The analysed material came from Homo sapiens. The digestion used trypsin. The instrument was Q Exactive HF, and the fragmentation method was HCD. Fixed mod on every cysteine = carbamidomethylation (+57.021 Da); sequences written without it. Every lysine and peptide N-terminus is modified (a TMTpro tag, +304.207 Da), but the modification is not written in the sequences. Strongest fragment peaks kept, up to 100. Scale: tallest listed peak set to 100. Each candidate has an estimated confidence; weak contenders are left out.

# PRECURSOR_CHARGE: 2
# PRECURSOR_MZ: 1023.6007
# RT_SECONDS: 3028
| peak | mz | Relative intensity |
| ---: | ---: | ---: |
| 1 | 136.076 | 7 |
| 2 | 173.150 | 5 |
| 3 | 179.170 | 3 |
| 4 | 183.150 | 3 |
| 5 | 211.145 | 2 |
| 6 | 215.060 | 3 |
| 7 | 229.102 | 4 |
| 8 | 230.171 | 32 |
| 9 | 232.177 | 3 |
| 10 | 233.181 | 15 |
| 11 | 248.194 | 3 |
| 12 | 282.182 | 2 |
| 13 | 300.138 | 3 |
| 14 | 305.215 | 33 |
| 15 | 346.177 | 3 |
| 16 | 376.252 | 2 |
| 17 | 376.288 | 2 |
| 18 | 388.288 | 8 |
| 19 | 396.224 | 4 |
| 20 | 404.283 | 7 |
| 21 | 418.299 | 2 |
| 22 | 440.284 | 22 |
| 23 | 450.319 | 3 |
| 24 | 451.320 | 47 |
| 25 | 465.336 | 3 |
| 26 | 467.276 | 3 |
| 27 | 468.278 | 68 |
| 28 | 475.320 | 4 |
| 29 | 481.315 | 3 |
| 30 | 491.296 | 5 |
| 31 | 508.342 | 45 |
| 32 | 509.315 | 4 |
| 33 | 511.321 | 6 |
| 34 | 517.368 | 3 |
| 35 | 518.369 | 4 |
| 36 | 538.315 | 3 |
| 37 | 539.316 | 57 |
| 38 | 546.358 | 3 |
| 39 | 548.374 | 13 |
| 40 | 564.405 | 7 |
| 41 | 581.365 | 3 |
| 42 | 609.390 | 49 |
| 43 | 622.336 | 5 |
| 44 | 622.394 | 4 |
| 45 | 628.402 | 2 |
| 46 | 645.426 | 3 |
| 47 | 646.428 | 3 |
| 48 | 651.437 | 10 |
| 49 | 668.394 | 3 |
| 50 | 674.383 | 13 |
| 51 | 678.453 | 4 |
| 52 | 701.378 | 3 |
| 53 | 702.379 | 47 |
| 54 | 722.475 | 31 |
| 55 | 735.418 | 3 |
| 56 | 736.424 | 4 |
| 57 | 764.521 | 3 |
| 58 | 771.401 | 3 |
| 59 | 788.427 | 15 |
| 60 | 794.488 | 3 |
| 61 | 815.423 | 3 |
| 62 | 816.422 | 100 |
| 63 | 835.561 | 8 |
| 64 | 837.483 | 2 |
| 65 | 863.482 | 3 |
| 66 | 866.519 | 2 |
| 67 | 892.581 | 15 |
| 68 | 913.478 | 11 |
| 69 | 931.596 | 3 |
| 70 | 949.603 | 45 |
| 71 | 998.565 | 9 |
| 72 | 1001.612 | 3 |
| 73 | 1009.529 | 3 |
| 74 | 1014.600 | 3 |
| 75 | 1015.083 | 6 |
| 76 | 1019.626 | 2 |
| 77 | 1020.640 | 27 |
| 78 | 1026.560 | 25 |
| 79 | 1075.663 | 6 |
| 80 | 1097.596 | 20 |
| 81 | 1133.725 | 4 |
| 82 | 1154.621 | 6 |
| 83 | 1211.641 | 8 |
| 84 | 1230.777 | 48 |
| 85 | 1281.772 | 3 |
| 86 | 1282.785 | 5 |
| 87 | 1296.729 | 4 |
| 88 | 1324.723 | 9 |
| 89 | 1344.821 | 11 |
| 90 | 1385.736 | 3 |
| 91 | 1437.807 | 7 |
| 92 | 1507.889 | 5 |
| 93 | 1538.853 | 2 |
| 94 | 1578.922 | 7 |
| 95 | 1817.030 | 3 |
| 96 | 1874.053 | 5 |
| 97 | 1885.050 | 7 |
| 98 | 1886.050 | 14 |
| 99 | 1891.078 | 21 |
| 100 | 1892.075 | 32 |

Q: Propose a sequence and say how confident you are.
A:
1) YAYNPLAGGLLTGK	almost certain, 99%

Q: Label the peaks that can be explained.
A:
mz,ion
451.320,y1 +K
508.342,y2 +G
609.390,y3 +T
722.475,y4 +L
835.561,y5 +L
892.581,y6 +G
949.603,y7 +G
1020.640,y8 +A
1133.725,y9 +L
1230.777,y10 +P
1344.821,y11 +N
1507.889,y12 +Y
1578.922,y13 +A
468.278,b1 +Y
539.316,b2 +A
702.379,b3 +Y
816.422,b4 +N
913.478,b5 +P
1026.560,b6 +L
1097.596,b7 +A
1154.621,b8 +G
1211.641,b9 +G
1324.723,b10 +L
1437.807,b11 +L
1538.853,b12 +T
931.596,y7-H2O
1009.529,b6-NH3
440.284,a1
511.321,a2
674.383,a3
788.427,a4
998.565,a6
1296.729,a10
1014.600,precursor-H2O²⁺
1015.083,precursor-NH3²⁺
183.150,int. PL-CO
211.145,int. PL
282.182,int. PLA
396.224,int. NPLA
136.076,imm(Y)
305.215,tag ion

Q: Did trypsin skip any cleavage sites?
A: Zero missed sites.